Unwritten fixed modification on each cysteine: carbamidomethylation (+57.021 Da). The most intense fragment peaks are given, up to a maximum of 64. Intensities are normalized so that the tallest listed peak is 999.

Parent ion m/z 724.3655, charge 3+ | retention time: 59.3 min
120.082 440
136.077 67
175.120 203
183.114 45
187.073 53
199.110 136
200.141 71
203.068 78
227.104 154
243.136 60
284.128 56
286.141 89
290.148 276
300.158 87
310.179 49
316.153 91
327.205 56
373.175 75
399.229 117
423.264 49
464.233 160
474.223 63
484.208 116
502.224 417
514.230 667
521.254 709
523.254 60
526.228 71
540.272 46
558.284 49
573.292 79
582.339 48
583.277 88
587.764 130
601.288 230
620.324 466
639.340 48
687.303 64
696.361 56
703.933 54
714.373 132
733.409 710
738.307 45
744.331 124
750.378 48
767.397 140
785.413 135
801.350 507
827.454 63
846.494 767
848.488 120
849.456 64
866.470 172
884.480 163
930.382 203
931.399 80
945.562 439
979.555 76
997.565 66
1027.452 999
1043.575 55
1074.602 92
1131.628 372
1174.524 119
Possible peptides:
- QVVLEDTVLFPEGGGQPDDR (99%)
Modified residues: none | Elemental formula: C94H147N25O34 | Precursor error: +9.4 ppm | Matched intensity: 44% | Backbone bonds with an ion: 9 of 19 | Species: Homo sapiens
Peak identities:
120.082 440 imm F
136.077 67 n/a
175.120 203 y1
183.114 45 n/a
187.073 53 internal-EG
199.110 136 internal-PE-CO
200.141 71 a2
203.068 78 n/a
227.104 154 internal-PE
243.136 60 internal-LE
284.128 56 internal-PEG
286.141 89 n/a
290.148 276 y2
300.158 87 n/a
310.179 49 b3-NH3
316.153 91 internal-DTV
327.205 56 b3
373.175 75 n/a
399.229 117 n/a
423.264 49 b4-NH3
464.233 160 n/a
474.223 63 n/a
484.208 116 n/a
502.224 417 n/a
514.230 667 y10^2
521.254 709 n/a
523.254 60 n/a
526.228 71 internal-PEGGGQ
540.272 46 n/a
558.284 49 n/a
573.292 79 n/a
582.339 48 n/a
583.277 88 n/a
587.764 130 y11^2
601.288 230 n/a
620.324 466 n/a
639.340 48 n/a
687.303 64 n/a
696.361 56 n/a
703.933 54 n/a
714.373 132 n/a
733.409 710 n/a
738.307 45 n/a
744.331 124 y7
750.378 48 n/a
767.397 140 b7-H2O
785.413 135 b7
801.350 507 y8
827.454 63 n/a
846.494 767 n/a
848.488 120 n/a
849.456 64 n/a
866.470 172 b8-H2O
884.480 163 b8
930.382 203 n/a
931.399 80 n/a
945.562 439 n/a
979.555 76 b9-H2O
997.565 66 b9
1027.452 999 y10
1043.575 55 n/a
1074.602 92 n/a
1131.628 372 n/a
1174.524 119 y11

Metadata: Species sampled: Homo sapiens. Fragmented using HCD.